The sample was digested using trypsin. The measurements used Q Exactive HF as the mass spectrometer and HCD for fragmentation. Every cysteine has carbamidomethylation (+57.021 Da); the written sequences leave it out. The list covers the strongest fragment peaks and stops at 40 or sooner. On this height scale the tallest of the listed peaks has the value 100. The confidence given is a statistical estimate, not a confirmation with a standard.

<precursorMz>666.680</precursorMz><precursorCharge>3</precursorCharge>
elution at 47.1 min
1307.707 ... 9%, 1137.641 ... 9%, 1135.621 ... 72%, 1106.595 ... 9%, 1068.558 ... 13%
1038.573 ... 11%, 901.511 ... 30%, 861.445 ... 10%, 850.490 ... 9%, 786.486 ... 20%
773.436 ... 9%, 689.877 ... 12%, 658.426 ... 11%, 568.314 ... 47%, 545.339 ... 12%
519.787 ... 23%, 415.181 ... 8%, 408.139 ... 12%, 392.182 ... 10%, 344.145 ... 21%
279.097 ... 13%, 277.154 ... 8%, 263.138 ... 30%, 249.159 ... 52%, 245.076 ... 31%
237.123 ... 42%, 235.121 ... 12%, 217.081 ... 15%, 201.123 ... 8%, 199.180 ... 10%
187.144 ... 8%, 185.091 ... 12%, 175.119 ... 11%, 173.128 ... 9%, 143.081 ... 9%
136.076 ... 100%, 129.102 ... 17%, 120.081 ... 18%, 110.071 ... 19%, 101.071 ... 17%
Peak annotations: y1 +R (175.119) | y5 (545.339) | y6 +L (658.426) | y7 +Q (786.486) | y8 +D (901.511) | y9 +H (1038.573) | y9++ (519.787) | y10 +P (1135.621) | y10++ (568.314) | y12 +AT (1307.707) | y13++ +A (689.877) | y16++ +DEV (861.445) | b2 +IY (277.154) | b3 +D (392.182) | a2 (249.159) | int AA (143.081) | int VT-CO (173.128) | int VT (201.123) | int DE-CO (217.081) | int PH (235.121) | int DE (245.076) | int YD (279.097) | int DEV (344.145) | int YDE (408.139) | int DEVA (415.181) | imm. Q (101.071) | imm. H (110.071) | imm. Y (136.076)
Matches:
- IYDEVAATPHDQLGLVTR, probability 99%
Modifications: none | Chemical formula: C88H140N24O29 | Backbone bonds with an ion: 11 of 17 | Observed mass: 1997.018 Da | Order not shown by the fragments: I1-Y2, E4-V5, A7-T8, G14-T17